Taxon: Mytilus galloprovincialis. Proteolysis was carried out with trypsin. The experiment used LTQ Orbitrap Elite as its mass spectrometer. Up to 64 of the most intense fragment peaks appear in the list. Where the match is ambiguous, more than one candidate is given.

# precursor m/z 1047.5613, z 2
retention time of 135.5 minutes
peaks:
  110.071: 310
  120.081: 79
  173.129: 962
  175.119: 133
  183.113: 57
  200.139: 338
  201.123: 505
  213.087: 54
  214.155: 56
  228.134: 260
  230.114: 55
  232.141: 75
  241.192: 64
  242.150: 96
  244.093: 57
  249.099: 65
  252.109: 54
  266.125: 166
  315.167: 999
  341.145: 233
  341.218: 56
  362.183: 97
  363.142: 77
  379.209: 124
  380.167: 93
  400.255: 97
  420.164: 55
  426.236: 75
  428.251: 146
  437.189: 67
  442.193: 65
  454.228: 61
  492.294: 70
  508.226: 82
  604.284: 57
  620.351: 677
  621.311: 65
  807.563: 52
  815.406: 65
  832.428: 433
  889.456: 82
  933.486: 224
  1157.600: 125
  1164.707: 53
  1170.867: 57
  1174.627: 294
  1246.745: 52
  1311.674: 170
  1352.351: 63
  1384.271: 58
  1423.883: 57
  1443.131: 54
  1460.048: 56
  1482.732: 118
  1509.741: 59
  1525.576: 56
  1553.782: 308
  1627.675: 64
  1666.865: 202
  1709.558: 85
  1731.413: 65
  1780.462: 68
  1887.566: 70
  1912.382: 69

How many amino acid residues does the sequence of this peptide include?
Residues: 19.

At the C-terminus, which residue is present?
Arginine (R)

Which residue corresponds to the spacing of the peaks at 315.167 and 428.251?
The spacing comes out at 113.084. That corresponds to leucine or isoleucine (L/I), residue mass 113.084.

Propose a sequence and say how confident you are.
SINLLAGNHQITPDQIFGR, 99%

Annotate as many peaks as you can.
m/z 110.071: immonium H
m/z 120.081: immonium F
m/z 173.129: a2+
m/z 175.119: y1+
m/z 183.113: b2-H2O+
m/z 200.139: int. IN-CO
m/z 201.123: b2+
m/z 213.087: int. PD
m/z 214.155: int. QI-CO
m/z 228.134: int. IN
m/z 232.141: y2+
m/z 242.150: int. QI
m/z 244.093: int. DQ
m/z 252.109: int. NH
m/z 266.125: int. HQ
m/z 315.167: b3+
m/z 341.145: int. PDQ
m/z 341.218: int. INL
m/z 362.183: y3-NH3+
m/z 379.209: y3+
m/z 380.167: int. NHQ
m/z 400.255: a4+
m/z 428.251: b4+
m/z 437.189: int. GNHQ
m/z 442.193: int. TPDQ
m/z 454.228: int. PDQI
m/z 492.294: y4+
m/z 620.351: y5+
m/z 815.406: y7-NH3+
m/z 832.428: y7+
m/z 933.486: y8+
m/z 1157.600: y10-NH3+
m/z 1174.627: y10+
m/z 1311.674: y11+
m/z 1482.732: y13+
m/z 1553.782: y14+
m/z 1666.865: y15+

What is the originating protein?
Apple domain-containing protein (MGAL_10B049696, A0A8B6CCQ6), residues 307 to 325.

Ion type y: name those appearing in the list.
y1, y2, y3, y4, y5, y7, y8, y10, y11, y13, y14 and y15.